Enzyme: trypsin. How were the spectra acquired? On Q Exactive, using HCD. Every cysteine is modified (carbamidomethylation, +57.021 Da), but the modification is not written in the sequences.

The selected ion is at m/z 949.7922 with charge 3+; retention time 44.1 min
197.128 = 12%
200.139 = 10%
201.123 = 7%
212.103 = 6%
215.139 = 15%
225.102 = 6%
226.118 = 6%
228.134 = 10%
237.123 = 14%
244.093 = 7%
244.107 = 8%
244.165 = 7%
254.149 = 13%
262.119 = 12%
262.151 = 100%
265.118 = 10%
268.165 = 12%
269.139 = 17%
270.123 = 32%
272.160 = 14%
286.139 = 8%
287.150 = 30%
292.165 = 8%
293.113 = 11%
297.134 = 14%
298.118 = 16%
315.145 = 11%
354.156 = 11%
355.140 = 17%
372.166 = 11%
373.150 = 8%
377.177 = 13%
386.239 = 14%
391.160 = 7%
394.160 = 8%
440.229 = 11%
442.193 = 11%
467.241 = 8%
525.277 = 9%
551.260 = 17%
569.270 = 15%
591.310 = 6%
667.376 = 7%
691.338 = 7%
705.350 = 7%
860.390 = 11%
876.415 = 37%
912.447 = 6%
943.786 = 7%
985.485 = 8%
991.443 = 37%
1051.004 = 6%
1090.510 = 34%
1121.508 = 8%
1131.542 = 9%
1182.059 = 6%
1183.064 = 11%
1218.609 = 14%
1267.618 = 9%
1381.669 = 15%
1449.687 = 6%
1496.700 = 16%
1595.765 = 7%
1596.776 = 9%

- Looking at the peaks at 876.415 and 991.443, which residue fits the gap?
  The step is 115.028; aspartate (D) has residue mass 115.027 and matches it.

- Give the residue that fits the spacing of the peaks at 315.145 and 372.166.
  With a residue mass of 57.021, glycine (G) matches the gap of 57.021.

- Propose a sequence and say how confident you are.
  {"QWGLTYEFNLVDYKVDGNNTIDSR": "99%"}

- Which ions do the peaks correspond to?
  y2 262.151
y9 991.443
y8 876.415
y10 1090.510
a2 287.150
b3-NH3 355.140
y13 1496.700
b2-NH3 298.118
int. LT 215.139
y12 1381.669
b5-NH3 569.270
int. GLT 272.160
y4-NH3 2+ 237.123
y11 1218.609
b2-H2O 297.134
int. GLT-H2O 254.149
y3 377.177
int. FN 262.119
int. LT-H2O 197.128
b2 315.145
int. YE 293.113
b3 372.166
b3-H2O 354.156
b7-H2O 860.390
int. TY 265.118
int. NL 228.134
int. NL-CO 200.139
y19 2+ 1131.542
y14 M+1 1596.776
int. EFN-H2O 373.150
int. YK 292.165
int. WG 244.107
b9-H2O 1121.508
b4-H2O 467.241
y17 2+ 985.485
int. TYE 394.160
int. EFN 391.160
p-H2O 3+ 943.786
y14 1595.765
y12 2+ 691.338
y6 705.350
y20 2+ 1182.059
y5 591.310

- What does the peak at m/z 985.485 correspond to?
  You are looking at y17 2+ at m/z 985.485, which corresponds to the last 17 residues (FNLVDYKVDGNNTIDSR), charge 2+.